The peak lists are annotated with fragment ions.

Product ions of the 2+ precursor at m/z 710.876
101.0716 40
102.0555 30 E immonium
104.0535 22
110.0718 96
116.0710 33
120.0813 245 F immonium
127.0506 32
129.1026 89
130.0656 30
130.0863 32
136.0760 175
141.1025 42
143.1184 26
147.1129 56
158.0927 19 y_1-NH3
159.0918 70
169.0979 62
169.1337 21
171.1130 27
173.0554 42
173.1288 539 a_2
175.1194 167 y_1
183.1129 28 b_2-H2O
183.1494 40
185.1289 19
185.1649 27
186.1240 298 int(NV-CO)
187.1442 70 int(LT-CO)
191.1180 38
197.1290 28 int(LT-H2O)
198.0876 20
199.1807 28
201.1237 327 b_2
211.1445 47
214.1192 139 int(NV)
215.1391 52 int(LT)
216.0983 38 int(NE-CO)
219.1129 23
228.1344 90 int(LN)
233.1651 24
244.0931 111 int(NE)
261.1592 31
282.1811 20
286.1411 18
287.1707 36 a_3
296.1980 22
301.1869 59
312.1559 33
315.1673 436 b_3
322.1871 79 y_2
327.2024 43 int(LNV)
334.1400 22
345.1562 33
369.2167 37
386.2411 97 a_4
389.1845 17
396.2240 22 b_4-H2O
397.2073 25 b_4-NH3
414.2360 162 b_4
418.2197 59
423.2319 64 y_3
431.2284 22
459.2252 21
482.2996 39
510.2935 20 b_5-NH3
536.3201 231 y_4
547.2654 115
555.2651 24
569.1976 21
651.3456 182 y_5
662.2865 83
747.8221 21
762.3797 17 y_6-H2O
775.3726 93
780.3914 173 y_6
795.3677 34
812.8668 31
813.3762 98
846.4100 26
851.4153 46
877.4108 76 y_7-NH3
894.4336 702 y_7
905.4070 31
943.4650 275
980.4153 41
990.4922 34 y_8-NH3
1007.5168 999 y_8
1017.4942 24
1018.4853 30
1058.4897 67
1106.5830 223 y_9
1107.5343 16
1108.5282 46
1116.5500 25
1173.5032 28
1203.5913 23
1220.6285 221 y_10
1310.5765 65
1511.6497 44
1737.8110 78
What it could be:
* SLNVLNEDLTFR (almost certain, 99%)
Modifications: none
Formula: C62H101N17O21
Bonds covered: 10 of 11
Taxon: Trypanosoma brucei
Precursor neutral mass: 1419.737 Da
Residues the ladder does not order: S1-L2

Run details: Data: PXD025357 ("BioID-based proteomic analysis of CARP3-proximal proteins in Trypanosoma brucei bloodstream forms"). The sample comes from Trypanosoma brucei. Experimental condition: material: cells; time: bloodstream form. Proteolytic enzyme: trypsin. The instrument used was Q Exactive. Fragments with a clear isotope pattern were recalculated as singly charged ions.